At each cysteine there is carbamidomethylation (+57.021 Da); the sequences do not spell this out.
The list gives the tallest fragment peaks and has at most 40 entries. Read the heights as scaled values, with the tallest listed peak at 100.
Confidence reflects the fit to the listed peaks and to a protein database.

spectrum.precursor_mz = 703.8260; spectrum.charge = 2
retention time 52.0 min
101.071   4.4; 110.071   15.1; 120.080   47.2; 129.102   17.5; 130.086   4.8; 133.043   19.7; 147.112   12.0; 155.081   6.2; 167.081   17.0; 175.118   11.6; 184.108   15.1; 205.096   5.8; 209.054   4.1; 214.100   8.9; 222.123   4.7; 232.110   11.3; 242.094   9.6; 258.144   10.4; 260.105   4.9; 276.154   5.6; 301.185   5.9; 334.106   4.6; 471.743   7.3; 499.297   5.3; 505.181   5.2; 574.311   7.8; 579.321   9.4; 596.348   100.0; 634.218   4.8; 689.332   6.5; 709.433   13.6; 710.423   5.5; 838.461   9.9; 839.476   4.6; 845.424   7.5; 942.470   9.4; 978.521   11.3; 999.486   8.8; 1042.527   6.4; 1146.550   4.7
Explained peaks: y1 +R = 175.12, y5 = 499.30, y6 +P = 596.35, y7 +I = 709.43, y10 +GM[+15.9949]E = 1042.53, b2 +FG = 205.10, y6-NH3 = 579.32, b5-CH4SO = 505.18, internal PG = 155.08, internal GM[+15.9949]E = 334.11, imm. F = 120.08, imm. C(cam) = 133.04
Best hit: FGCGM[+15.9949]EIPGGPLR [firm, 99%]
Modified residues: oxidation on M5
Chemical formula: C60H95N17O18S2
Calculated monoisotopic mass: 1405.6482 Da
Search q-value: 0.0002
Species: Nitrospira moscoviensis
Observed mass: 1405.637 Da
Residues the ladder does not order: F1-G2, G4-E6, G9-L12

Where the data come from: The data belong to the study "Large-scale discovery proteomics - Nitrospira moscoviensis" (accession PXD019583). The sample was obtained from Nitrospira moscoviensis. Recorded for this sample: run type: fraction series; strain: M-1; genome: NZ_CP011801.1; material: cells; medium: NOB mineral salts medium with nitrite; setting: membrane bioreactor, steady state; extract: soluble protein fraction, high pH reversed-phase fractionated; fraction: high pH fraction 6. Digested with trypsin. The peptides were measured on Q Exactive.